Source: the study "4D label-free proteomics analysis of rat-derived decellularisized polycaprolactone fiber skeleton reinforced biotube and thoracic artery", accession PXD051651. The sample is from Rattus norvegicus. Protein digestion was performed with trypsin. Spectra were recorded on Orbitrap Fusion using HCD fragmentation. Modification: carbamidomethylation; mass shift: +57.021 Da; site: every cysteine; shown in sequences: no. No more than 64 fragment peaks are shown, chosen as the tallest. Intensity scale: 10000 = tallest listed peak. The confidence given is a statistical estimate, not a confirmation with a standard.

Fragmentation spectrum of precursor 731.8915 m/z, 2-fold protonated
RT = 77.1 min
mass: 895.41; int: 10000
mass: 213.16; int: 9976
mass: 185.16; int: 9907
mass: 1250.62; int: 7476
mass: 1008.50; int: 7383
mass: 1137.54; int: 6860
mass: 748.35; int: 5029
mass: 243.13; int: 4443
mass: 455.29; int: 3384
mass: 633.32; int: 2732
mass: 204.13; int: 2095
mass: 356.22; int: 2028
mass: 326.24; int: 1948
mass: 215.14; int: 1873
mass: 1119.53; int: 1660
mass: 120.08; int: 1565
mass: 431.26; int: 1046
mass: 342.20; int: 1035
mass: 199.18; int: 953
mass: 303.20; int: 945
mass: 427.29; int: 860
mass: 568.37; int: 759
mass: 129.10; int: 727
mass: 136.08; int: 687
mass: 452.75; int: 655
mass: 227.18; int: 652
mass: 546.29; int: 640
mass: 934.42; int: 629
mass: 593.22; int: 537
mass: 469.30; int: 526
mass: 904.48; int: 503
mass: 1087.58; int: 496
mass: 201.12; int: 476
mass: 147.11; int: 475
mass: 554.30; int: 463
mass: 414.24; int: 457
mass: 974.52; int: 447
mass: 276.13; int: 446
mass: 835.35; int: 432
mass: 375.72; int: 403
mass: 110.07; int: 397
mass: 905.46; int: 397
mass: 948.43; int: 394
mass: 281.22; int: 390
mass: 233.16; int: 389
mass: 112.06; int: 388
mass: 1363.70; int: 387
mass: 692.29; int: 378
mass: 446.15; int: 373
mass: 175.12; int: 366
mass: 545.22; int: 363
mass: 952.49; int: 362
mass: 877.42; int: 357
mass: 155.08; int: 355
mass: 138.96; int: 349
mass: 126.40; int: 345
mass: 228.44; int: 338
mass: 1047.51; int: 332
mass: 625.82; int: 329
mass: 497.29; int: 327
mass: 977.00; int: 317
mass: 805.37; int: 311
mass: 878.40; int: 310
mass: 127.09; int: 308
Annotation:
imm(F)	120.08
y1-H2O	129.10
y1	147.11
a2	185.16
internal-II-CO	199.18
y2	204.13
b2	213.16
internal-IE-CO	215.14
internal-II	227.18
internal-IE	243.13
y3	303.20
b3	326.24
internal-IIE	356.22
y4-NH3	414.24
a4	427.29
y4	431.26
internal-DSDQ	446.15
b4	455.29
internal-IIEL	469.30
y5	546.29
b5	568.37
y11(2+)	625.82
y6	633.32
y7	748.35
y8	895.41
y9	1008.50
y10-H2O	1119.53
y10	1137.54
y11	1250.62
y12	1363.70
Rank 1: VIIELFDSDQVGK
Reliability: secure
Modifications: none
Elemental formula: C66H107N15O22
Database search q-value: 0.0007
From protein: Myoferlin (Myof, A0ABK0LPZ8)
Location: 1211-1223
Measured neutral mass: 1461.768 Da